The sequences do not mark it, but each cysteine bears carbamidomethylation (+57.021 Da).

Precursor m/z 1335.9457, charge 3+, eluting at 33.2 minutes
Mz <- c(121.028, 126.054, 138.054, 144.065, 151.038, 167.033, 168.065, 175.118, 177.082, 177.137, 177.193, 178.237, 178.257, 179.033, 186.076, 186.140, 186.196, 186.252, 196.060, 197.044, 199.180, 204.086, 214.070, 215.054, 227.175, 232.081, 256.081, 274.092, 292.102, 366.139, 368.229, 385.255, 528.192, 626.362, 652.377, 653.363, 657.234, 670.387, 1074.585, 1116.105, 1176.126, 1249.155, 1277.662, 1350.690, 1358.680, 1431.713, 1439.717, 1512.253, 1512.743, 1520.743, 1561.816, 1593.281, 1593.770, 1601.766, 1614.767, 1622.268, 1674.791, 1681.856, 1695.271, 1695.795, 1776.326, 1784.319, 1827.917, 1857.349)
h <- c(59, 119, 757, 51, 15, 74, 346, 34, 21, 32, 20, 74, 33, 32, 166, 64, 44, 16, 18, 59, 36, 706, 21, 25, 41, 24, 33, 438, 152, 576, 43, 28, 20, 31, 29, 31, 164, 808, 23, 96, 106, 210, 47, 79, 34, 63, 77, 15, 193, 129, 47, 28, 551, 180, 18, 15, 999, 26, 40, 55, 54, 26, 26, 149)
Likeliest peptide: IIVPLNNREN[+1856.6556]ISDPTSPLR selected as M+1, probability 90%
PTMs: an N-glycan of composition HexNAc3Hex5Fuc1NeuAc1 on N10 | Elemental formula: C164H274N32O82 | Bond coverage: 4 of 18 | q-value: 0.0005 | From protein: Immunoglobulin J chain (JCHAIN, P01591) | Position in protein: 62-80 | Organism: Homo sapiens
Peak identities:
  138.054 oxonium HexNAc fragment
  144.065 oxonium HexNAc fragment
  168.065 oxonium HexNAc-2H2O
  175.118 y1
  186.076 oxonium HexNAc-H2O
  199.180 a2
  204.086 oxonium HexNAc
  227.175 b2
  274.092 oxonium NeuAc-H2O
  292.102 oxonium NeuAc
  366.139 oxonium HexHexNAc
  368.229 y3-NH3
  385.255 y3
  528.192 oxonium Hex2HexNAc
  652.377 y6-H2O
  653.363 y6-NH3
  657.234 oxonium HexHexNAcNeuAc
  670.387 y6
  1074.585 Y0++
  1176.126 Y1++
  1249.155 Y1+Fuc++
  1277.662 Y2++
  1350.690 Y2+Fuc++
  1358.680 Y3++
  1439.717 Y4++
  1520.743 Y5++

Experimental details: Organism(s): Homo sapiens. Sample conditions: material: blood plasma, purified IgG; clinical group: prostate carcinoma; extract: HILIC N-glycopeptide enrichment. Proteins were digested with trypsin. Fragmentation by HCD; spectra measured on Orbitrap Fusion Lumos.